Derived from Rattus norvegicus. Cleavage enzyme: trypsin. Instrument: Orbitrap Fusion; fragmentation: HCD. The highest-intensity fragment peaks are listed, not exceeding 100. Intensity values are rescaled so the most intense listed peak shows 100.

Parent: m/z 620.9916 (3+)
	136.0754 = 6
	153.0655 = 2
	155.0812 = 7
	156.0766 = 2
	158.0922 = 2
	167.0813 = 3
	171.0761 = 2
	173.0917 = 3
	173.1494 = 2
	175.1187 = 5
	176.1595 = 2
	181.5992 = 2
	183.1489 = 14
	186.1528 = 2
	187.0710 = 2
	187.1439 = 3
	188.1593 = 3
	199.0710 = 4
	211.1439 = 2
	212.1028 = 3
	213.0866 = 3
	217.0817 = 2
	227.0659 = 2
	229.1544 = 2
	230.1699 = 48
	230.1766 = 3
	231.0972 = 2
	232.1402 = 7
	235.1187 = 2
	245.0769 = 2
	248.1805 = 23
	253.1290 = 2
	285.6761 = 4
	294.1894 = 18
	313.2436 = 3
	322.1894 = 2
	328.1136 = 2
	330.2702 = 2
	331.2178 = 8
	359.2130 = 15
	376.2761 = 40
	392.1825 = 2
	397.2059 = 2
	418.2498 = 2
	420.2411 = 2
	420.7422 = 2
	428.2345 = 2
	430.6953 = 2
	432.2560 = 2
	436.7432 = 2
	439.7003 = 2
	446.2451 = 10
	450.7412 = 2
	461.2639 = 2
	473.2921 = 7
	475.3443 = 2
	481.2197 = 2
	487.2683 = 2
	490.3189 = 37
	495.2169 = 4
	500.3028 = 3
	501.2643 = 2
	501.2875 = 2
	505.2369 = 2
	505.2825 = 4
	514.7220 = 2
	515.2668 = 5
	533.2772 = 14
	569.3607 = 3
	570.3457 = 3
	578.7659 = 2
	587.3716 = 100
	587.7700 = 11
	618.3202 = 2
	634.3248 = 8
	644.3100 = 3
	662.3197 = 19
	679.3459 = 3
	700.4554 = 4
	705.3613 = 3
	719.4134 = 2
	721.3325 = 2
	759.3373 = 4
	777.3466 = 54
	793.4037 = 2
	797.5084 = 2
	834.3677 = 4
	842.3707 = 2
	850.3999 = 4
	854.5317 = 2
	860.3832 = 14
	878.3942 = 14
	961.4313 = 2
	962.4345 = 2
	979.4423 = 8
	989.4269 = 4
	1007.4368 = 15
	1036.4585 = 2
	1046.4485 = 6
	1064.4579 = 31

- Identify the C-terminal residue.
  Residue: lysine (K).

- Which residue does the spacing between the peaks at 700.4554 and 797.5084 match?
  Here the gap is 97.0530, a match for proline (P) with its residue mass of 97.0528.

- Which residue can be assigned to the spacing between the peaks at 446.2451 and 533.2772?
  They sit 87.0321 apart, and that matches serine (S) (residue mass 87.0320).

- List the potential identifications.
  #1 (+229.16)-ESSEDTEGPLPNK(+229.16): 99%

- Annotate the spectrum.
  m/z 376.2761: y1+
m/z 490.3189: y2+
m/z 587.3716: y3+
m/z 294.1894: y3++
m/z 700.4554: y4+
m/z 797.5084: y5+
m/z 854.5317: y6+
m/z 359.2130: b1+
m/z 446.2451: b2+
m/z 533.2772: b3+
m/z 662.3197: b4+
m/z 777.3466: b5+
m/z 878.3942: b6+
m/z 1007.4368: b7+
m/z 1064.4579: b8+
m/z 473.2921: y2-NH3+
m/z 569.3607: y3-H2O+
m/z 570.3457: y3-NH3+
m/z 285.6761: y3-NH3++
m/z 428.2345: b2-H2O+
m/z 515.2668: b3-H2O+
m/z 644.3100: b4-H2O+
m/z 759.3373: b5-H2O+
m/z 860.3832: b6-H2O+
m/z 989.4269: b7-H2O+
m/z 1046.4485: b8-H2O+
m/z 331.2178: a1+
m/z 418.2498: a2+
m/z 505.2825: a3+
m/z 634.3248: a4+
m/z 850.3999: a6+
m/z 979.4423: a7+
m/z 1036.4585: a8+
m/z 155.0812: internal-GP
m/z 183.1489: internal-PL-CO
m/z 187.0710: internal-EG
m/z 199.0710: internal-SE-H2O
m/z 211.1439: internal-PL
m/z 212.1028: internal-PN
m/z 213.0866: internal-TE-H2O
m/z 217.0817: internal-SE
m/z 227.0659: internal-ED-H2O
m/z 231.0972: internal-TE
m/z 245.0769: internal-ED
m/z 397.2059: internal-EGPL
m/z 230.1699: intact tag